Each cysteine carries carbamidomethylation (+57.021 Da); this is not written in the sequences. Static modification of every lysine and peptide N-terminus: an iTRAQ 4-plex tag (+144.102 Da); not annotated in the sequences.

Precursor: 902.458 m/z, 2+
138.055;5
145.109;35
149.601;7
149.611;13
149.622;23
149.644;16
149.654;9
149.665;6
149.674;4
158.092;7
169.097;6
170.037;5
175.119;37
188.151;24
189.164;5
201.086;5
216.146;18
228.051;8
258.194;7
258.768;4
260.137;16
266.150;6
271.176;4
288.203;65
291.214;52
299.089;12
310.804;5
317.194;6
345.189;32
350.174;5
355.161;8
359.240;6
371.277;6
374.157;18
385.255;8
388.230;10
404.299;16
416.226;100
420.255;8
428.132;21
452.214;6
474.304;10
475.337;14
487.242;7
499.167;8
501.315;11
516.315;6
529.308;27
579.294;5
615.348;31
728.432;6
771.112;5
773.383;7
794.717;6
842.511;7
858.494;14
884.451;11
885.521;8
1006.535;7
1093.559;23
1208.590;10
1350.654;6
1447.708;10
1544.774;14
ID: DPPAADSTSSQAFPLR (fairly high, 90%)
Elemental formula: C75[13C]3H122N21[15N]O27
Explained intensity: 29%
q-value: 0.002
Source protein: Gag protein (Q6YIY0)
Location: 201-216
Residues whose order the peaks leave open: T8-F13
What each peak is:
288.203  y2
175.119  y1
145.109  intact tag
1093.559  y10
260.137  b1
1544.774  y15
1447.708  y14
1208.590  y11
355.161  internal PAAD
385.255  y3
158.092  y1-NH3
1006.535  y9
1350.654  y13
452.214  internal PPAAD
266.150  internal PPA
271.176  y2-NH3

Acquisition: Sample source (organism): Mus musculus. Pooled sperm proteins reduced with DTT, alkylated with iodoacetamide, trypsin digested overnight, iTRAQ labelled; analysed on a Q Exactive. Sample details: material: sperm; itraq mix: Cmtm4 knockout and wild type. The proteins had been digested by trypsin. For these measurements the instrument was Q Exactive.